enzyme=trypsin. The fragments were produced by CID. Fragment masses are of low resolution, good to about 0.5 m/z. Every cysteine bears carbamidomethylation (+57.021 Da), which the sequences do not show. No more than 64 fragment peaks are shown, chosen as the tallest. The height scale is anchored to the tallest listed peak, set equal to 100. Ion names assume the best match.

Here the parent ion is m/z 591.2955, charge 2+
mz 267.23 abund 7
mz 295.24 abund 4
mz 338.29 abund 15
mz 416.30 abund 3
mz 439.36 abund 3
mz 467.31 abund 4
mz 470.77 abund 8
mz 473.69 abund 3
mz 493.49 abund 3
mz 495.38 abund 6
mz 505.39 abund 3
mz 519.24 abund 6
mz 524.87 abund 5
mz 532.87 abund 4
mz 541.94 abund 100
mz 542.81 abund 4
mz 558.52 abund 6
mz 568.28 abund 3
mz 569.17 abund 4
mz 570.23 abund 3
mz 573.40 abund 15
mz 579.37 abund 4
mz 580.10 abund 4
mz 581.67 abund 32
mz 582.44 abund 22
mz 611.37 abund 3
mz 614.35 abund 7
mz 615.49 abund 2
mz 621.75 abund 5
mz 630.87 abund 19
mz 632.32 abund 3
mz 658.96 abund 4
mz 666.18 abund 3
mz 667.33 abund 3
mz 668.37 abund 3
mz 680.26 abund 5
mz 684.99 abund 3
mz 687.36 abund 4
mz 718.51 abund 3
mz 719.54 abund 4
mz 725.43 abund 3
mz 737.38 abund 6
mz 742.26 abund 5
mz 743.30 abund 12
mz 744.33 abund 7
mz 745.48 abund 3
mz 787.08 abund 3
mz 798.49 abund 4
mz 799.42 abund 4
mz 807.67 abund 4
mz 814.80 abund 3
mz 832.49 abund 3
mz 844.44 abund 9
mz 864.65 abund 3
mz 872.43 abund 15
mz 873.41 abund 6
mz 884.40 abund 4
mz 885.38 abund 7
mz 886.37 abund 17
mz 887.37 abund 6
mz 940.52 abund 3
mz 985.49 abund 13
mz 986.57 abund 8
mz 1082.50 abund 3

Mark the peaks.
| m/z | ion |
|---|---|
| 338.29 | y2 |
| 439.36 | b4 |
| 467.31 | y3 |
| 541.94 | y8^2 |
| 568.28 | b5 |
| 614.35 | y4 |
| 615.49 | y4 iso1 |
| 687.36 | a6 |
| 725.43 | y5-H2O |
| 743.30 | y5 |
| 744.33 | y5 iso1 |
| 844.44 | b7 |
| 872.43 | y6 |
| 873.41 | y6 iso1 |
| 985.49 | y7 |
| 986.57 | y7 iso1 |
| 1082.50 | y8 |

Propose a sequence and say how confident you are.
VPLEEFEYR
Match confidence: confident
Alternatives: none

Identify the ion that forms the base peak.
Identity of m/z 541.94: y8^2 - the last 8 residues (PLEEFEYR), charge 2+.

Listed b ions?
b4, b5 and b7.

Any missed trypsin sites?
None present.

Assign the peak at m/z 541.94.
Ion: y8^2. m/z: 541.94. Corresponds to the last 8 residues (PLEEFEYR), charge 2+.